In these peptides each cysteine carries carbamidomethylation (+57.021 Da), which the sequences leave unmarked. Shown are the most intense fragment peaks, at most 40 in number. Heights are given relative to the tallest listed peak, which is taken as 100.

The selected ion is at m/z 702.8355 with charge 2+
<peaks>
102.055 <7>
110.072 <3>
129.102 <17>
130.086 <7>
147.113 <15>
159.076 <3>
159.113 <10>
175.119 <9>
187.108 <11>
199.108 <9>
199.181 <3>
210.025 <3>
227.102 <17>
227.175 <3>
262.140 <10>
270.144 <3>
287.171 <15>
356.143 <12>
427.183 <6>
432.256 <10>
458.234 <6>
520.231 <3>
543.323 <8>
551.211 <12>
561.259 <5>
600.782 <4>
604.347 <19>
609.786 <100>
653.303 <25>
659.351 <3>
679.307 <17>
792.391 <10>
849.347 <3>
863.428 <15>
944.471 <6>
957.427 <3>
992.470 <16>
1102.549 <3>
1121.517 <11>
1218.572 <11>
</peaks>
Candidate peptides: {"VSPEEAIKCEDK": "99%"}
PTMs: only the fixed ones; Explained intensity: 77%; Backbone bonds with an ion: 10 of 11; From protein: Eukaryotic translation initiation factor 2 subunit 1 (EIF2S1, P05198); Protein's organism: Homo sapiens; Precursor neutral mass: 1403.656 Da; Order not shown by the fragments: C9-E10
Fragment annotation: 102.06 = imm E, 129.10 = y(1)-H2O, 130.09 = y(1)-NH3, 147.11 = y(1), 159.11 = a(2), 187.11 = b(2), 199.11 = int(PE-CO), 227.10 = int(PE), 262.14 = y(2), 356.14 = int(PEE), 427.18 = int(PEEA), 551.21 = y(4), 561.26 = y(9)²⁺, 600.78 = y(10)-H2O²⁺, 609.79 = y(10)²⁺, 653.30 = y(11)²⁺, 679.31 = y(5), 792.39 = y(6), 863.43 = y(7), 992.47 = y(8), 1121.52 = y(9), 1218.57 = y(10)

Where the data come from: The biological material was derived from Homo sapiens. Recorded for this sample: material: cell line; strain: PEO4. Peptides were generated by digestion with trypsin. Which fragmentation method? HCD.